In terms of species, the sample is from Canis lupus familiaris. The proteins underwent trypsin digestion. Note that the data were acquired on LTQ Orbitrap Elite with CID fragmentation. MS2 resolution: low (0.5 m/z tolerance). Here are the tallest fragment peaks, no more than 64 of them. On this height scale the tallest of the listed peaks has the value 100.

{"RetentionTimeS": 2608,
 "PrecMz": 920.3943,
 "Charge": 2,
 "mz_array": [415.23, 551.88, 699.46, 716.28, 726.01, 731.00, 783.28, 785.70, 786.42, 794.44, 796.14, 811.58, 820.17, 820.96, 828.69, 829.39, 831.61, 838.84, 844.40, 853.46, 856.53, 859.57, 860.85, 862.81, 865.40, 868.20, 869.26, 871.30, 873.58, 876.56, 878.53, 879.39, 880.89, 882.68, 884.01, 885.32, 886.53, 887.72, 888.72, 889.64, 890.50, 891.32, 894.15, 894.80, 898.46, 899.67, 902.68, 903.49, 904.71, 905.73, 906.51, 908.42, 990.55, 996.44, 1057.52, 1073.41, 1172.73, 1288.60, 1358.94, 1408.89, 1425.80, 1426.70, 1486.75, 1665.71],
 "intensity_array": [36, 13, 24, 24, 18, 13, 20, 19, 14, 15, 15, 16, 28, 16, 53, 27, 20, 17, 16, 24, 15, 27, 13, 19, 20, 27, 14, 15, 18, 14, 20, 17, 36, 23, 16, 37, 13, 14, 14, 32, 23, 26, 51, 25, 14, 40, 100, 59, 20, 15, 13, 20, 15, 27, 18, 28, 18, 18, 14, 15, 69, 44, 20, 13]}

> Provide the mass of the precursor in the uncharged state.
1838.774 Da, i.e. (m/z − 1.00728) × 2.

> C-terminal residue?
F = phenylalanine.

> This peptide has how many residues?
It has 17 residues.

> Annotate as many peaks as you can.
783.28: y7+; 882.68: y8+; 996.44: y9+; 1425.80: y13+; 415.23: b4+; 716.28: b7+; 844.40: b8+; 1057.52: b10+; 1172.73: b11+; 1486.75: b14+; 865.40: y8-NH3+; 699.46: b7-NH3+; 1426.70: y13+ isotope

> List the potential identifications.
GENNPGFQNVDDAQTSF 0.99

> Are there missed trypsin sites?
None present.

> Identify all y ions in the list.
y7, y8, y9 and y13.

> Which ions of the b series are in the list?
b4, b7, b8, b10, b11 and b14.